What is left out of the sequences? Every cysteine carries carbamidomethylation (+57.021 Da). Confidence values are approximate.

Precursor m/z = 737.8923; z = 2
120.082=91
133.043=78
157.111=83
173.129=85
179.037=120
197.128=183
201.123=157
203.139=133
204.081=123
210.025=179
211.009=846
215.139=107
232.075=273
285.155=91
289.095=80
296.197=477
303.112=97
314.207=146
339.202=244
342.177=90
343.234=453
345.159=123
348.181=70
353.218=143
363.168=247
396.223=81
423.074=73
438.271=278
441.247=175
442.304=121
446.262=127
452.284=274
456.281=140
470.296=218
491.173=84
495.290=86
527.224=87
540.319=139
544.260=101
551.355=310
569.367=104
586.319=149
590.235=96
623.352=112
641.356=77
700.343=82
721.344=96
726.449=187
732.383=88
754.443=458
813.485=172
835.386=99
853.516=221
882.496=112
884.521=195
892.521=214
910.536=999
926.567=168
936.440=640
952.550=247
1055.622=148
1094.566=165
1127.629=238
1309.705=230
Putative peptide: ITVVGVGQVGMACAI
Assignment confidence: 99%
Modified residues: only the fixed ones | Chemical formula: C63H111N17O19S2 | Precursor mass error: +1.1 ppm | Matched intensity: 40% | Bonds covered: 9 of 14 | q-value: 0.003 | Measured neutral mass: 1473.770 Da | Cleavage: one end was not made by the enzyme | Residues whose order the peaks leave open: I1-T2, V4-G5, G7-Q8, M11-A12, A14-I15
Ions assigned: y2 (203.14), y3 (363.17), y7 (721.34), b2 (215.14), b3 (314.21), b5 (470.30), b6 (569.37), b8 (754.44), b9 (853.52), b10 (910.54), y3-H2O (345.16), b2-H2O (197.13), b3-H2O (296.20), b5-H2O (452.28), b6-H2O (551.36), b10-H2O (892.52), a5 (442.30), a8 (726.45), int VGQ (285.16), int ACA (303.11), int GVGQ (342.18), Imm-C(cam) (133.04)

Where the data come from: The sample was sourced from Homo sapiens. Digestion: trypsin. MS/MS acquired on Q Exactive.